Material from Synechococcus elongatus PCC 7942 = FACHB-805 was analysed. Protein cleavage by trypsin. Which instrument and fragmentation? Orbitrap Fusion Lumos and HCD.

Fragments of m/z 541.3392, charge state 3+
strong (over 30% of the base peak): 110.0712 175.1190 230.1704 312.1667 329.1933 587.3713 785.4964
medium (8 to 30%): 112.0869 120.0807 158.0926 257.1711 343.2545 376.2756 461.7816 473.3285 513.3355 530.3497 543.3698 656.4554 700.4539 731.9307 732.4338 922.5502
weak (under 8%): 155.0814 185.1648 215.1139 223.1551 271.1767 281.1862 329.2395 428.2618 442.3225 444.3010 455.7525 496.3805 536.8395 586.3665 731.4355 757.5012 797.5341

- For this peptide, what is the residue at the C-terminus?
  Lysine [K].

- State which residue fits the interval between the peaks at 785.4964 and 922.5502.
  The residue matching the gap of 137.0538 is histidine (H), residue mass 137.0589.

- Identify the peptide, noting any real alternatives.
  (+229.16)-LTVLEHLGGPK(+229.16) 0.99

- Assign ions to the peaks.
  110.0712 Imm-H | 155.0814 internal GP | 230.1704 intact tag | 343.2545 b1 | 376.2756 y1 | 444.3010 b2 | 461.7816 b6^2+ | 473.3285 y2 | 530.3497 y3 | 543.3698 b3 | 587.3713 y4 | 656.4554 b4 | 700.4539 y5 | 757.5012 a5 | 785.4964 b5 | 922.5502 b6

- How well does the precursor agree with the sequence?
  With a calculated m/z of 541.3396, the error comes to -0.7 ppm.